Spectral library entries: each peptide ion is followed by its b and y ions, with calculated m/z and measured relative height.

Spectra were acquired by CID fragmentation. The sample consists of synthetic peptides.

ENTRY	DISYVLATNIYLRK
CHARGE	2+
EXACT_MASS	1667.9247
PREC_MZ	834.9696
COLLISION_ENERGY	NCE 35
|Product m/z|Rel. Int.|ion|
|:-:|:-:|:-:|
|303.214|6|y2|
|316.150|5|b3|
|416.298|12|y3|
|454.272|1|y7++|
|479.214|6|b4|
|489.790|2|y8++|
|546.332|7|y9++|
|578.282|21|b5|
|579.361|28|y4|
|595.866|12|y10++|
|677.398|15|y11++|
|691.366|9|b6|
|692.445|12|y5|
|720.914|45|y12++|
|762.403|9|b7|
|777.456|35|y13++|
|806.488|26|y6|
|863.451|3|b8|
|907.536|60|y7|
|977.494|1|b9|
|978.573|86|y8|
|1090.578|7|b10|
|1091.657|100|y9|
|1190.726|28|y10|
|1253.641|2|b11|
|1353.789|4|y11|
|1366.725|2|b12|
|1440.821|5|y12|
|1522.826|7|b13|